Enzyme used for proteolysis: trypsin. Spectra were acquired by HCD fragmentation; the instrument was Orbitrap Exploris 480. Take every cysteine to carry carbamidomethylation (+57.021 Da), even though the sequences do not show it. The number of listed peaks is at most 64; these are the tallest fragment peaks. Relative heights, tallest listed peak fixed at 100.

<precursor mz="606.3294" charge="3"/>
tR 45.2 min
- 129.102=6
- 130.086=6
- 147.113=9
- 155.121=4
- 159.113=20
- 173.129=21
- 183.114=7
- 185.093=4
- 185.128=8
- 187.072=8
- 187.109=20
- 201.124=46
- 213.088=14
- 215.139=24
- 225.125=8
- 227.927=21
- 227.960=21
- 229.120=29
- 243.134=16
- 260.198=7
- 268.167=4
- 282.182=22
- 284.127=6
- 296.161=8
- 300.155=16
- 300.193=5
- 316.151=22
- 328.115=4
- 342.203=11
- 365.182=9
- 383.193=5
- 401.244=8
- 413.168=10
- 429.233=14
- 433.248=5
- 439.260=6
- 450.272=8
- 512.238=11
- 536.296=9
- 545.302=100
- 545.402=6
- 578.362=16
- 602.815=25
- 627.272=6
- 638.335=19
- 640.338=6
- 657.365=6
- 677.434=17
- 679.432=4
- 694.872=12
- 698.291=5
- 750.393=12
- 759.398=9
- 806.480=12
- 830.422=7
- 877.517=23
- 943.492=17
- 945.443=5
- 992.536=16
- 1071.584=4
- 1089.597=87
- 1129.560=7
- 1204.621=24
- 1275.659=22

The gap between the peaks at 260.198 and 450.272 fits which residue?
Spacing 190.074 -> tryptophan (W) with oxidation to kynurenine, residue mass 190.074.

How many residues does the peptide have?
Peptide length = 16 residues.

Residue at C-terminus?
Lysine, symbol K.

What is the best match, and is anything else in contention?
LSVELADPDAEVKW[+3.9949]LK (0.90)

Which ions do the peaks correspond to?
{"y9^2": 545.302, "y9": 1089.597, "b2": 201.124, "int. VE": 229.120, "y10^2": 602.815, "int. EL-CO": 215.139, "y10": 1204.621, "y7": 877.517, "int. SVE": 316.151, "b3-H2O": 282.182, "y11": 1275.659, "a2": 173.129, "int. SV": 187.109, "int. SV-CO": 159.113, "y11^2": 638.335, "y5": 677.434, "int. EL": 243.134, "y8": 992.536, "y4": 578.362, "int. LAD": 300.155, "int. DP": 213.088, "b4": 429.233, "y13-H2O^2": 750.393, "y12^2": 694.872, "y6": 806.480, "int. VEL": 342.203, "int. PDAEV": 512.238, "int. PDAE": 413.168, "y13^2": 759.398, "y1": 147.113, "y9-H2O^2": 536.296, "y3": 450.272, "int. EL-H2O": 225.125, "int. AD": 187.072, "int. LA": 185.128, "b2-H2O": 183.114, "y2": 260.198, "int. ADP": 284.127, "y7^2": 439.260, "y1-NH3": 130.086, "y1-H2O": 129.102, "y3-NH3": 433.248, "b3": 300.193, "int. DPD": 328.115, "y9-H2O": 1071.584, "int. DP-CO": 185.093}

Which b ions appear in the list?
b2, b3 and b4.

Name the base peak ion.
That's y9^2 at m/z 545.302, in other words the last 9 residues (PDAEVKWLK), charge 2+.